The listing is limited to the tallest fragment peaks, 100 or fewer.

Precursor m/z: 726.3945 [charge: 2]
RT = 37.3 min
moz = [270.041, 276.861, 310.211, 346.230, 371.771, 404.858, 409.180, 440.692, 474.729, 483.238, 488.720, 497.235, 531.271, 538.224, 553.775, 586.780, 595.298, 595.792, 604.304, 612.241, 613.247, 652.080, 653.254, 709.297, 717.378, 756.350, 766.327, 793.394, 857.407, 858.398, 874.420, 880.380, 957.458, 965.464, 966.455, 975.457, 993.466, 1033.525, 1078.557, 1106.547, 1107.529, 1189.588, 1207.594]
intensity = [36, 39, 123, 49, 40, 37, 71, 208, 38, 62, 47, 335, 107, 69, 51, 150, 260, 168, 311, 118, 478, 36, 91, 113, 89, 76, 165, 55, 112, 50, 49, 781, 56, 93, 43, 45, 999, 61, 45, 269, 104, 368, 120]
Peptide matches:
#1 AAEHEDINLITLL 0.90
Molecular formula: C64H106N16O22
Calculated mass: 1450.7668 Da
Precursor mass error: +5.3 ppm
Bonds covered: 8 of 12
Protein: 2-oxoglutarate-dependent ethylene/succinate-forming enzyme (MXAN_1466, Q1DCA0)
Order not shown by the fragments: A1-H4
Ions assigned:
346.230  y3
409.180  b4
440.692  b8++
488.720  b9-NH3++
497.235  b9++
538.224  b5
553.775  b10++
595.298  b11-H2O++
595.792  b11-NH3++
604.304  b11++
653.254  b6
717.378  precursor-H2O++
766.327  b7
880.380  b8
965.464  a9
975.457  b9-H2O
993.466  b9
1078.557  a10
1106.547  b10
1189.588  b11-H2O
1207.594  b11

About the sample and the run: The sample is from Myxococcus xanthus DK 1622. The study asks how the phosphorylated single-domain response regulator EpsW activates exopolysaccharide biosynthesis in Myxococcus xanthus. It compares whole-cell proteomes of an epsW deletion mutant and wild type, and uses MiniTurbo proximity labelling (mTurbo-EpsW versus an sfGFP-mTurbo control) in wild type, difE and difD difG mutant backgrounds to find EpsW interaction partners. The sample: strain: DK1622 background; material: cells. The sample was digested using trypsin. Instrument: Orbitrap Exploris 480 (fragmentation by HCD).